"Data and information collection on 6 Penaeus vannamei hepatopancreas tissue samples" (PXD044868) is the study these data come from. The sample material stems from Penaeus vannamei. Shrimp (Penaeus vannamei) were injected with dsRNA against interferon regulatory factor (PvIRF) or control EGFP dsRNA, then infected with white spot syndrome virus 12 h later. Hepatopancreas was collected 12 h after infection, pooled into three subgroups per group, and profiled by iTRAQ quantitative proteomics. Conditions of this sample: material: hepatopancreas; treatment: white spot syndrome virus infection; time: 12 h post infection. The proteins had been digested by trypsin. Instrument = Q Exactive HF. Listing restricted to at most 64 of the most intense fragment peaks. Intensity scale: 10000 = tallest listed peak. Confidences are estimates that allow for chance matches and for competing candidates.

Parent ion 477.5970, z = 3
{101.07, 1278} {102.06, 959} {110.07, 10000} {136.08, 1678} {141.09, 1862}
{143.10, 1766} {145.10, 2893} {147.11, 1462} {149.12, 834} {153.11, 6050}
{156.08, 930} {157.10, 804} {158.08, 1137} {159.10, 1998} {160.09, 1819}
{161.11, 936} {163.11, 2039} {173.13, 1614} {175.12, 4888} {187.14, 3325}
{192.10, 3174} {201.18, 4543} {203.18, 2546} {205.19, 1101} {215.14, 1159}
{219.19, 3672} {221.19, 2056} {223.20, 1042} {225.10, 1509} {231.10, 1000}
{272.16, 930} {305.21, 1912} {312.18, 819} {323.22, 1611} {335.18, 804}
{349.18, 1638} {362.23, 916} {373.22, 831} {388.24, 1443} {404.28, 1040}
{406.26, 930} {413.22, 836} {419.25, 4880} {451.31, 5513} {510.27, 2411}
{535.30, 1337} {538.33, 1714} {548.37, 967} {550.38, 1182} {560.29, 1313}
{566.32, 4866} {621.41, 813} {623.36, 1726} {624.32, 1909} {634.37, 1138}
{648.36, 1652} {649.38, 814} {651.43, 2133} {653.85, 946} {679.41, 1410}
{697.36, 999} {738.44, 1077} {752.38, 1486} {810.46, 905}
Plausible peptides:
* [+304.2054]-NFLQNPTHR (confidence 99%)
Mods: an iTRAQ 8-plex tag on the N-terminus | Formula: C56[13C]7H99N20[15N]O17 | Calculated monoisotopic mass: 1429.7733 Da | Precursor mass error: -2.9 ppm | Bond coverage: 8 of 8 | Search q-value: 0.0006 | Measured neutral mass: 1429.769 Da
Annotation:
101.07,imm(Q)
110.07,imm(H)
175.12,y1
305.21,whole tag
312.18,y2
413.22,y3
419.25,b1
510.27,y4
538.33,a2
566.32,b2
624.32,y5
679.41,b3
752.38,y6